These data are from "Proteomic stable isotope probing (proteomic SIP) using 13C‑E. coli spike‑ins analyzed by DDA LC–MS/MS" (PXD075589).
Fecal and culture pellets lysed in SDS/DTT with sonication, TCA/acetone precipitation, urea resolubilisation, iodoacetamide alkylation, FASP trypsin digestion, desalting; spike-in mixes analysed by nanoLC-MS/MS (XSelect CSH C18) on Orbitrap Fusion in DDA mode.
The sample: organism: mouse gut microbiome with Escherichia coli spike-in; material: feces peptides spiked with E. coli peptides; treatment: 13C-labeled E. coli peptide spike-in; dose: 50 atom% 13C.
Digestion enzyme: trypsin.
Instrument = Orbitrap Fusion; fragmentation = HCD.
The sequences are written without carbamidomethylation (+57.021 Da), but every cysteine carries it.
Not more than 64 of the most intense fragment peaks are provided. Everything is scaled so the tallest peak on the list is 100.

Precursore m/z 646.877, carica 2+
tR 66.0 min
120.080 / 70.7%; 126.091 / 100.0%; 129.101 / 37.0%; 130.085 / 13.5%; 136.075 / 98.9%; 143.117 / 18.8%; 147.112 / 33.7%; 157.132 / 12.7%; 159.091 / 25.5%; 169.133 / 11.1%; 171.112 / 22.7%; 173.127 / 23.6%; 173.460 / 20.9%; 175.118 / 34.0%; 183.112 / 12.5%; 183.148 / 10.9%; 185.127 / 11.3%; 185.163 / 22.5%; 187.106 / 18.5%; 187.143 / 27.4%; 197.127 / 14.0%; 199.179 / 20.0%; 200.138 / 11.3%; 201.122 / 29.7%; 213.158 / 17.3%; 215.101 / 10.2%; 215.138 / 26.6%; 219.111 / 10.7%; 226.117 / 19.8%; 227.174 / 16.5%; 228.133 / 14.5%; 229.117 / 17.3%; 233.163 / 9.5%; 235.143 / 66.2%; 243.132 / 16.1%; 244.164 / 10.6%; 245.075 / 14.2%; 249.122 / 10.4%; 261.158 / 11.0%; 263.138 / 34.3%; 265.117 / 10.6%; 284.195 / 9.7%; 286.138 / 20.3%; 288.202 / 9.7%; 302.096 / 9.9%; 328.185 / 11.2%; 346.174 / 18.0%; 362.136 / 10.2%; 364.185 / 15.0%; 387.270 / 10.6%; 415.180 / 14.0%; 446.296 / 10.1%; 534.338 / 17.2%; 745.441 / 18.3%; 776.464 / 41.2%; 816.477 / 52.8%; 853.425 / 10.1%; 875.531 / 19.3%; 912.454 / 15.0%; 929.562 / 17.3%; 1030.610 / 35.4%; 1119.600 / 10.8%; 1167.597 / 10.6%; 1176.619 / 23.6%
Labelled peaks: [(147.112, "y1"), (446.296, "y4"), (745.441, "y7"), (816.477, "y8"), (929.562, "y9"), (1030.610, "y10"), (263.138, "b2"), (364.185, "b3"), (129.101, "y1-H2O"), (130.085, "y1-NH3"), (346.174, "b3-H2O"), (235.143, "a2"), (136.075, "Imm-Y")]
Best candidate: VYTLAEAVSLVK, almost certain, 99%
Mods: none
Molecular formula: C60H101N13O18
Calculated mass: 1291.7388 Da
Intensity explained: 32%
Backbone bonds with an ion: 6 of 11
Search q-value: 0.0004
Observed mass: 1291.739 Da
Order not fixed by the main ion series: V1-Y2, E6-V8, S9-V11